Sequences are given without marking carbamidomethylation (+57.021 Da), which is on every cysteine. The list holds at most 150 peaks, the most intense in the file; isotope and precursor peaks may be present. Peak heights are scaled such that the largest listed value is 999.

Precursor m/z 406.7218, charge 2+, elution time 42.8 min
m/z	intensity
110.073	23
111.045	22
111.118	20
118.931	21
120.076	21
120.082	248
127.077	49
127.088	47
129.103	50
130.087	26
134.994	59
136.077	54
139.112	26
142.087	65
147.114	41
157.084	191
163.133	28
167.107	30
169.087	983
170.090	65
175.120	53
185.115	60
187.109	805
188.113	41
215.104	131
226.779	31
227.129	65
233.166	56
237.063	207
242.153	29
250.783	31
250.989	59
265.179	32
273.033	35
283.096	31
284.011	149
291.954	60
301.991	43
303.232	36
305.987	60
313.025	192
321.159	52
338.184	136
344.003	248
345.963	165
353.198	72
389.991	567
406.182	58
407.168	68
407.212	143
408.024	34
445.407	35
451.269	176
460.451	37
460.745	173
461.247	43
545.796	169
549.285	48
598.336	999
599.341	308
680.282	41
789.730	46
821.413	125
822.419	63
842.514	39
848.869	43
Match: DVFLYR
Chance of being right: 0.85
Alternative assignments: other 0.15
Modifications: none
Mass error: +7.6 ppm
Intensity explained: 37%
Bonds covered: 4 of 5
Order not shown by the fragments: D1-V2
Explained peaks:
175.120	y1
338.184	y2
451.269	y3
598.336	y4
215.104	b2
321.159	y2-NH3
187.109	a2
120.082	immonium F
136.077	immonium Y
188.113	a2 isotope
599.341	y4 isotope

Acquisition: Organism(s): Homo sapiens. Which fragmentation method? HCD.